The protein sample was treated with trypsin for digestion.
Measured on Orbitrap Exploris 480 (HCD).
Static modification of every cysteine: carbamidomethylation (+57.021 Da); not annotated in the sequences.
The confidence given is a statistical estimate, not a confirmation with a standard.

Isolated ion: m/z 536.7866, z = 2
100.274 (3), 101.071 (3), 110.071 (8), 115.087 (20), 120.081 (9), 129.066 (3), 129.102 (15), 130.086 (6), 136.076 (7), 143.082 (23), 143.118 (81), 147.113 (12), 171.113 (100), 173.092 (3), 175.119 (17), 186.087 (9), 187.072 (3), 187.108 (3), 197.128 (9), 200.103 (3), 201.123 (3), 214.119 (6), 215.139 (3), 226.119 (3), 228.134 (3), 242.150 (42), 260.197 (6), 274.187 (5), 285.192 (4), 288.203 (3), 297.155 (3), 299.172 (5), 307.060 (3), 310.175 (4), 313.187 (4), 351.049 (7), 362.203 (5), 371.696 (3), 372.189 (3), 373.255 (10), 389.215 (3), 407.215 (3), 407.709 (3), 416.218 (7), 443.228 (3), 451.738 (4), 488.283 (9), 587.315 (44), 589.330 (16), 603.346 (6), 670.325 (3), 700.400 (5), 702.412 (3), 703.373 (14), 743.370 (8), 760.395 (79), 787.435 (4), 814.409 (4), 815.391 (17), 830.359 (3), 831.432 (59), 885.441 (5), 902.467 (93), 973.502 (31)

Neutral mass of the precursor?
1071.559 Da = 2 × (m/z − 1.00728).

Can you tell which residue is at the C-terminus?
Arginine, i.e. R.

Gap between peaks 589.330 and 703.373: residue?
Subtraction gives 114.043, which matches the residue mass of asparagine (N) (114.043).

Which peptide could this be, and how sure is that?
VAAAGNTDVVR 0.90

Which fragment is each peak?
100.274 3 ?
101.071 3 int AG-CO
110.071 8 ?
115.087 20 int AA-CO
120.081 9 ?
129.066 3 int AG
129.102 15 ?
130.086 6 ?
136.076 7 ?
143.082 23 int AA
143.118 81 a2
147.113 12 ?
171.113 100 b2
173.092 3 ?
175.119 17 y1
186.087 9 ?
187.072 3 ?
187.108 3 ?
197.128 9 ?
200.103 3 int AAG
201.123 3 ?
214.119 6 int AAA
215.139 3 ?
226.119 3 ?
228.134 3 ?
242.150 42 b3
260.197 6 ?
274.187 5 y2
285.192 4 a4
288.203 3 ?
297.155 3 ?
299.172 5 ?
307.060 3 ?
310.175 4 ?
313.187 4 b4
351.049 7 ?
362.203 5 ?
371.696 3 y7-H2O^2+
372.189 3 y7-NH3^2+
373.255 10 y3
389.215 3 ?
407.215 3 y8-H2O^2+
407.709 3 y8-NH3^2+
416.218 7 y8^2+
443.228 3 y9-NH3^2+
451.738 4 y9^2+
488.283 9 y4
587.315 44 ?
589.330 16 y5
603.346 6 ?
670.325 3 ?
700.400 5 ?
702.412 3 ?
703.373 14 y6
743.370 8 y7-NH3
760.395 79 y7
787.435 4 ?
814.409 4 y8-NH3
815.391 17 ?
830.359 3 ?
831.432 59 y8
885.441 5 y9-NH3
902.467 93 y9
973.502 31 y10

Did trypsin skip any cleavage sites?
No site was missed.

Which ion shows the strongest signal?
At m/z 171.113 the ion is b2, which denotes the first 2 residues (VA), charge 1+.

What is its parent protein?
Uncharacterized protein (C0Q91_10910, A0AA37BWN4, Streptomyces albidoflavus), residues 45 to 55; it is shared, with other genes numbering 3.

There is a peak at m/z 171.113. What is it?
The ion observed at m/z 171.113 is b2. It represents the first 2 residues (VA), charge 1+.